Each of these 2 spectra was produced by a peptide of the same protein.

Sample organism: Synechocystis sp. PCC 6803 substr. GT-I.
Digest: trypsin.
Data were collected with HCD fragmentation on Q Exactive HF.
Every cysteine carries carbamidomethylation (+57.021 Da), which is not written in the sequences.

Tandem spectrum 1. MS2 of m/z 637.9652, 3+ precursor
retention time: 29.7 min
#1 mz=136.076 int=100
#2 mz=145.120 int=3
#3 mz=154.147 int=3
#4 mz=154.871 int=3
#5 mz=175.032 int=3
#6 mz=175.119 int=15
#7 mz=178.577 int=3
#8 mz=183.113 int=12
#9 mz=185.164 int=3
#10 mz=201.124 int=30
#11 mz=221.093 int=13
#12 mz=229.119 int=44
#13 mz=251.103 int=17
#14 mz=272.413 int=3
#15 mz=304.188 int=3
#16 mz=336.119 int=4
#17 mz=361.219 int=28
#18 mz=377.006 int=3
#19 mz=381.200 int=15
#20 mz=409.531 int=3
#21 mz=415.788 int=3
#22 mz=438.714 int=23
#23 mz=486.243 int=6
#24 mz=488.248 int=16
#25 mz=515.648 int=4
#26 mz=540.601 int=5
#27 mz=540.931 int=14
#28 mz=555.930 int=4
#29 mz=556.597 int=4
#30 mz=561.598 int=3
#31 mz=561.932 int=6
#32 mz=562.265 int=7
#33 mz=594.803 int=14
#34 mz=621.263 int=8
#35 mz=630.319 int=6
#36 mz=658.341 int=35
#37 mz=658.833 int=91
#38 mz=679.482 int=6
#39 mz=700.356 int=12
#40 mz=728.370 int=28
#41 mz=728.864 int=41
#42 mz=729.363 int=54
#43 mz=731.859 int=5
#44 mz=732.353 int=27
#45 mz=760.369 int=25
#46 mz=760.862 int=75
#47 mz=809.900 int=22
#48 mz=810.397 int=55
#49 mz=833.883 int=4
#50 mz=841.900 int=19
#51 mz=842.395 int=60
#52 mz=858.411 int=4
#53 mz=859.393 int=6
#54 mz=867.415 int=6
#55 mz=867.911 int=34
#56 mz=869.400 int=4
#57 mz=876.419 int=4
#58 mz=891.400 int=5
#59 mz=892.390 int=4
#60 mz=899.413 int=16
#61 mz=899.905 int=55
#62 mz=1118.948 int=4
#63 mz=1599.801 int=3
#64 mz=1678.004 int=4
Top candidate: IDYGM(ox)GANVVN(deam)REDVSR, 98%
Fragment assignments: [(136.076, "Y immonium"), (658.833, "y12++"), (760.862, "y14++"), (842.395, "y15++"), (810.397, "y15-CH4SO++"), (899.905, "y16++"), (729.363, "y14-CH4SO++ 13C"), (229.119, "b2"), (728.864, "y14-CH4SO++"), (867.911, "y16-CH4SO++"), (201.124, "a2"), (361.219, "y3"), (732.353, "y13++"), (438.714, "y7++"), (488.248, "y8++"), (175.119, "y1"), (381.200, "y6++"), (594.803, "y10++"), (221.093, "int YG"), (700.356, "y13-CH4SO++"), (562.265, "y15+++ 13C"), (859.393, "y7-NH3"), (630.319, "y11++"), (561.932, "y15+++"), (891.400, "y16-NH3++"), (833.883, "y15-NH3++"), (858.411, "y7-H2O"), (336.119, "int DYG"), (876.419, "y7"), (869.400, "b16++")]

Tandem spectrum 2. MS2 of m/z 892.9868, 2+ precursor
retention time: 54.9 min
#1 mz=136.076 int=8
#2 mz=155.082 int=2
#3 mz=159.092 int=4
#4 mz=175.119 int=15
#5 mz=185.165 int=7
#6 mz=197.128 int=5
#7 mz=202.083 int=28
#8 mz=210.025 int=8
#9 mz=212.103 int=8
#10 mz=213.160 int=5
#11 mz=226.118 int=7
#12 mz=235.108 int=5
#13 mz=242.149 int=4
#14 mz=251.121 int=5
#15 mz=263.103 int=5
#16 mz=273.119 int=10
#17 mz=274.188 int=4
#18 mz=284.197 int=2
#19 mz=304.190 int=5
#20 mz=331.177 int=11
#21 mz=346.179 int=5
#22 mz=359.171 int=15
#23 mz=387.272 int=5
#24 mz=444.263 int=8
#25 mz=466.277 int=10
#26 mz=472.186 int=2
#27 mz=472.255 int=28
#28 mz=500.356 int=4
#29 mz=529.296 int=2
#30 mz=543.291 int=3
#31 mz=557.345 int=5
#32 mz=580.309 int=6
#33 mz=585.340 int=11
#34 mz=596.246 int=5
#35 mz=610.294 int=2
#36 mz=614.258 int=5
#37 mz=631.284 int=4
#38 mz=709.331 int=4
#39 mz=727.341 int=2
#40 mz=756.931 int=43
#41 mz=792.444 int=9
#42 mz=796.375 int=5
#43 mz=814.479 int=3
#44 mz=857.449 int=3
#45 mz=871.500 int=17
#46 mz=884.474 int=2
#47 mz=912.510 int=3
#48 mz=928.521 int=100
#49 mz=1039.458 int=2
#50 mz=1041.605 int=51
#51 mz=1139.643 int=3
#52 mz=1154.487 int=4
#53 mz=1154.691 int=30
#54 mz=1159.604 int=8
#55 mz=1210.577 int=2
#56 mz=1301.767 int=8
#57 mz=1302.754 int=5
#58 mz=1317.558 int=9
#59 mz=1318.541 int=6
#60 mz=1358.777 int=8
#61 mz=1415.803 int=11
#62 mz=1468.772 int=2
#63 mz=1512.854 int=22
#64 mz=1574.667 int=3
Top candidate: SNAPGGFLIGGGQELLVR, 99%
Fragment assignments: [(928.521, "y9"), (1041.605, "y10"), (756.931, "y15++"), (1154.691, "y11"), (202.083, "b2"), (472.255, "int PGGFL"), (1512.854, "y15"), (871.500, "y8"), (359.171, "int PGGF"), (175.119, "y1"), (1415.803, "y14"), (585.340, "int PGGFLI"), (273.119, "b3"), (792.444, "y16++"), (1301.767, "y12"), (1358.777, "y13"), (212.103, "int PGG"), (185.165, "int LV-CO"), (226.118, "int APG"), (213.160, "int LV"), (614.258, "b7-NH3"), (387.272, "y3"), (631.284, "b7"), (500.356, "y4"), (274.188, "y2"), (857.449, "b9"), (814.479, "y7"), (155.082, "int PG"), (884.474, "precursor-NH3++"), (727.341, "b8-NH3"), (284.197, "int LIG")]

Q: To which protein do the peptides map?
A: Cation or drug efflux system protein (slr0794, Q55935).

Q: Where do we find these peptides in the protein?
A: SNAPGGFLIGGGQELLVR (221-238), IDYGMGANVVNREDVSR (800-816).

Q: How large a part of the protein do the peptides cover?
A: In residues: 35 of 1054, or 3%.